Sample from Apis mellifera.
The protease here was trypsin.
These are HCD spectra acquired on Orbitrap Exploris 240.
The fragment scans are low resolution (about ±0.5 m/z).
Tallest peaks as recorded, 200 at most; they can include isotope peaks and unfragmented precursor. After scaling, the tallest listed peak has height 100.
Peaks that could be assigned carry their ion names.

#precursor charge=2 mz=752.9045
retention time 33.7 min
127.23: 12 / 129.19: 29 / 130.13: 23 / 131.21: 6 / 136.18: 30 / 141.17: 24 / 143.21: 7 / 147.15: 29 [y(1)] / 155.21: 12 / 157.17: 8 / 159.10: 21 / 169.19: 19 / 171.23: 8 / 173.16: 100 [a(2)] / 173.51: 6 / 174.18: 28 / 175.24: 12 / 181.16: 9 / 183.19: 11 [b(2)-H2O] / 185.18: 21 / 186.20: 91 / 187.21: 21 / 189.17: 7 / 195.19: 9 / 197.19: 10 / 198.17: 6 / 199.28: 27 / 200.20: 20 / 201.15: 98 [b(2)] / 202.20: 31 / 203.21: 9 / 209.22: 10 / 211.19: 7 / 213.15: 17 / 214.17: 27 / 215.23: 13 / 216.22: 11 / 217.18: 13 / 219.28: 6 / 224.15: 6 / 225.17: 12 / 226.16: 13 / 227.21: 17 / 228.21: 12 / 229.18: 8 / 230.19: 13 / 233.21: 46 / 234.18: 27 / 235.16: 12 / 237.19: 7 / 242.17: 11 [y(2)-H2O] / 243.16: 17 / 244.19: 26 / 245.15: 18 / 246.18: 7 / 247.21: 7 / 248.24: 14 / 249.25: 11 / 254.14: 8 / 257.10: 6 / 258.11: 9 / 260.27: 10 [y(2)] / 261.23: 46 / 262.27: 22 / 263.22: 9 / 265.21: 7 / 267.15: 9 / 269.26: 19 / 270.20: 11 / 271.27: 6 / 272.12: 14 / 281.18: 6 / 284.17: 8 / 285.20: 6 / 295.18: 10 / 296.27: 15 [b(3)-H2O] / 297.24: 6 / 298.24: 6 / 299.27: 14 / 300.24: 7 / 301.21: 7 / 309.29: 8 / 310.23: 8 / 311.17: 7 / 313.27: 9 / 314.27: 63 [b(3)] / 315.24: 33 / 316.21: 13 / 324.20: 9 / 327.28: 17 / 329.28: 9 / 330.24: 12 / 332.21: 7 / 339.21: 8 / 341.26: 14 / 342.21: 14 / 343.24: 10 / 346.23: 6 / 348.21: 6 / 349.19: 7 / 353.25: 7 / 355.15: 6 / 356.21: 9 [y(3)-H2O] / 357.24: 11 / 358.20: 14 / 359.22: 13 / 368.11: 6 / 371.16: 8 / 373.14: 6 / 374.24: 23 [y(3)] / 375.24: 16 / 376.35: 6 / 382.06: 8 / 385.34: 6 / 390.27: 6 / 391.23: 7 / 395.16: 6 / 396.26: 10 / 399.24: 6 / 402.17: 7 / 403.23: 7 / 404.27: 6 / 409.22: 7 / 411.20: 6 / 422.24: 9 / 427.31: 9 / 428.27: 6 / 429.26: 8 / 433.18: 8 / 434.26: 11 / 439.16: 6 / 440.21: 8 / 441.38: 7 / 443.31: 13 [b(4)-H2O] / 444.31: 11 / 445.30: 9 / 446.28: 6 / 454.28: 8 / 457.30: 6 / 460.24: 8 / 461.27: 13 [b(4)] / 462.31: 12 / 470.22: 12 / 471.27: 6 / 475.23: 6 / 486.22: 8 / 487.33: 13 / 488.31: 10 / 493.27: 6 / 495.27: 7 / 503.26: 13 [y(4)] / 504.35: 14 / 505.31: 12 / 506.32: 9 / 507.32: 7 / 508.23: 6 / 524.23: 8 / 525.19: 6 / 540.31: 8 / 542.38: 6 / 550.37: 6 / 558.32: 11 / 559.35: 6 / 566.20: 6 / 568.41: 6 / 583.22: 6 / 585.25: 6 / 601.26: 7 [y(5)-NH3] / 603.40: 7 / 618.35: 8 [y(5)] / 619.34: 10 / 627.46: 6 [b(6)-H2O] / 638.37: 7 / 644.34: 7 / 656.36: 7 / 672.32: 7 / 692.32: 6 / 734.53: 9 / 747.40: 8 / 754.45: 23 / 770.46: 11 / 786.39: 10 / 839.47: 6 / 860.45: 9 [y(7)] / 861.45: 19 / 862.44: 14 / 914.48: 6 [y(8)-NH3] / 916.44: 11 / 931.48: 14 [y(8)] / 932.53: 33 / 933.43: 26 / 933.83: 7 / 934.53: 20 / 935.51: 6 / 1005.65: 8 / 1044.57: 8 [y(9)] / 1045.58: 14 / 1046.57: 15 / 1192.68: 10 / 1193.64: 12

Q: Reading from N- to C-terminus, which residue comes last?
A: It is lysine (K).

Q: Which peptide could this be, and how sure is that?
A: SIIFIANQDENIK
Confidence: very strong

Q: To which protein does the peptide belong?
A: Eukaryotic translation initiation factor 3 subunit K (551960, A0A7M7LKB0), residues 183 to 195.

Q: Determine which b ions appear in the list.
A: b2, b3 and b4.

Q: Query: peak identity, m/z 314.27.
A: m/z 314.27 = b(3); the first 3 residues (SII), charge 1+.

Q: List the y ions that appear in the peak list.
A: y1, y2, y3, y4, y5, y7, y8 and y9.